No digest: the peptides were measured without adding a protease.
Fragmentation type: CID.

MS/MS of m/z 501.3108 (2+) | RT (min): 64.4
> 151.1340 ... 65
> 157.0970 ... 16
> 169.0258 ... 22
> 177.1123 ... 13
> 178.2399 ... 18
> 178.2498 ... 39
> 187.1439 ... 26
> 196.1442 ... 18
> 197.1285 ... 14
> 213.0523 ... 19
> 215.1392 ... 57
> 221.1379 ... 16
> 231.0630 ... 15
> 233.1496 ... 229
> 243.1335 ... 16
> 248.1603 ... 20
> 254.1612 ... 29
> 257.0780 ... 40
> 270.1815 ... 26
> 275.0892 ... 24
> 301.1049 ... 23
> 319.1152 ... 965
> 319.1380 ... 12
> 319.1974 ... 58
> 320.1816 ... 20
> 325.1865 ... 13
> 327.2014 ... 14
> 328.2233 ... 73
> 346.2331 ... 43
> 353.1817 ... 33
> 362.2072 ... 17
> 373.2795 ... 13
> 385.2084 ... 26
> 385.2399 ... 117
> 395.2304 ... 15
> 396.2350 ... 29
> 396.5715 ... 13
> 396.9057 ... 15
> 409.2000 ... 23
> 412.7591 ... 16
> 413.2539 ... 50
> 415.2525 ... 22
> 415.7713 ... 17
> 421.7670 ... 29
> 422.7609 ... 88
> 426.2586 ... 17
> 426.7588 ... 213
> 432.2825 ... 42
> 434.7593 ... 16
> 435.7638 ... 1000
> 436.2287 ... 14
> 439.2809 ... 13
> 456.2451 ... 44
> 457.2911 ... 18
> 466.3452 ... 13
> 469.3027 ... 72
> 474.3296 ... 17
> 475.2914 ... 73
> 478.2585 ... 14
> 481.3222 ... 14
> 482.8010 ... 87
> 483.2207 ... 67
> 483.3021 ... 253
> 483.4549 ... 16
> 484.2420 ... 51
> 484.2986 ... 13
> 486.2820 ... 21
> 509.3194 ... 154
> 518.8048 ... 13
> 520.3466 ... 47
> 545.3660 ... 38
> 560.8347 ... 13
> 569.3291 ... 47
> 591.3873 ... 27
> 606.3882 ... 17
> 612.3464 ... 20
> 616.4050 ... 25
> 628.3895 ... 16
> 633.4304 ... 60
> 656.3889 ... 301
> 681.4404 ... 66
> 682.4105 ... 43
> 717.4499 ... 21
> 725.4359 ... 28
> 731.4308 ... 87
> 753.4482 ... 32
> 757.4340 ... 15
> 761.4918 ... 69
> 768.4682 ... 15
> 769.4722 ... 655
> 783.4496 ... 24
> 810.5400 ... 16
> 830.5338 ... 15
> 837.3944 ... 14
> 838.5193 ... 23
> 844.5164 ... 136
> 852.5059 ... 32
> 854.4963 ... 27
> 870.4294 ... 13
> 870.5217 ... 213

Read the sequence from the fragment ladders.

The precursor has m/z 501.3108 and charge 2+, which gives a neutral mass of 1000.607 Da.

Starting from water plus a proton (19.018), the y series reads from the C-terminus:
y2 233.1496: +214.1318 = a mass that would fit L/I + T
y3 346.2331: +113.0835 = L/I
y5 606.3882: +260.1551 = a mass that would fit F + L/I
From the last y ion up to MH+: 395.23 = a stretch that the mass alone does not identify

b series, reading in from the N-terminus, initial value a proton (1.007):
b2 254.1612: +253.1539 = a mass that would fit P + R
b4 396.2350: +142.0738 = a gap consistent with A + A
b5 509.3194: +113.0844 = L/I
b6 656.3889: +147.0695 = F
b7 769.4722: +113.0833 = L/I
b8 870.5217: +101.0495 = T
MH+ minus water minus the last b ion: 113.08 = L/I

From these steps alone: (253.1539 Da)(142.0738 Da)LFLTL. Any L could be I.

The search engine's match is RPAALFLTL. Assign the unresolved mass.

Gap 253.1539 -> RP (253.154)
Gap 142.0738 -> AA (142.074)
Peptide mass: 1000.607 Da (calculated).

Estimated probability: 99%
Peak labels: y2 (233.1496), y3 (346.2331), y5 (606.3882), b2 (254.1612), b4 (396.2350), b5 (509.3194), b6 (656.3889), b7 (769.4722), b7^2 (385.2399), b8 (870.5217), b8^2 (435.7638), y2-H2O (215.1392), y3-H2O (328.2233), y4-H2O (475.2914), b6-NH3^2 (320.1816), b8-H2O (852.5059), b8-H2O^2 (426.7588), a5 (481.3222), a6 (628.3895), int. FLT (362.2072)
Probable co-eluting peptide: GVLDAILATK (2+, m/z 500.81): b2 (157.0970), y2 (248.1603), b3 (270.1815), y3 (319.1974), b4 (385.2084), y4 (432.2825), b5 (456.2451), y5 (545.3660), b6 (569.3291), y6 (616.4050), b7 (682.4105), y7 (731.4308), b8 (753.4482), y8 (844.5164), b9 (854.4963)